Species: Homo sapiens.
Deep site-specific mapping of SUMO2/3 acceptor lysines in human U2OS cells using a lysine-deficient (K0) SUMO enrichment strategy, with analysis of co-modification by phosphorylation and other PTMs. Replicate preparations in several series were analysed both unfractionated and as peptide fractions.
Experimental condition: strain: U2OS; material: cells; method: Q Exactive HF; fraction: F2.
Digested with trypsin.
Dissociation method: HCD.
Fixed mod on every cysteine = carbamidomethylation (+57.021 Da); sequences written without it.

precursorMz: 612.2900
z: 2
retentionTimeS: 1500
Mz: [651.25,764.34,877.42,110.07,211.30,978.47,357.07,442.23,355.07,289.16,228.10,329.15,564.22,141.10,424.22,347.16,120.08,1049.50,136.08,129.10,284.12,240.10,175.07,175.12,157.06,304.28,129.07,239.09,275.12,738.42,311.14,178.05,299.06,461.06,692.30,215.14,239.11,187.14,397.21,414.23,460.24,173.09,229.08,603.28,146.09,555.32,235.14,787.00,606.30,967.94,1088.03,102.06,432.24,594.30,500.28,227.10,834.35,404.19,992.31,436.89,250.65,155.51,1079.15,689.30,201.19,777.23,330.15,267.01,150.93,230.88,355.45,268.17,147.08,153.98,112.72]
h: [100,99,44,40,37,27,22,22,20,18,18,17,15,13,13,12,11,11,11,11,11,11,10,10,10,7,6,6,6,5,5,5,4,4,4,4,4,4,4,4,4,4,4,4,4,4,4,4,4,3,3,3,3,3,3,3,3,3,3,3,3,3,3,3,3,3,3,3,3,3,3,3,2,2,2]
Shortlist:
1. SSATLLSCDNR (99%)
Modified residues: only the fixed ones; Elemental formula: C47H82N16O20S; Intensity explained: 56%; Source protein: SPRY domain-containing SOCS box protein 3 (SPSB3, Q6PJ21); Location: 113-123; Observed mass: 1222.565 Da
Peaks accounted for: 651.25: y5; 764.34: y6; 877.42: y7; 978.47: y8; 442.23: b5-H2O; 289.16: y2; 228.10: b3-H2O; 329.15: b4-H2O; 564.22: y4; 347.16: b4; 1049.50: y9; 175.07: b2; 175.12: y1; 157.06: b2-H2O; 215.14: int(TL); 187.14: int(TL-CO); 460.24: b5; 173.09: int(AT); 603.28: parent-H2O 2+; 555.32: b6-H2O; 432.24: a5; 404.19: y3; 147.08: a2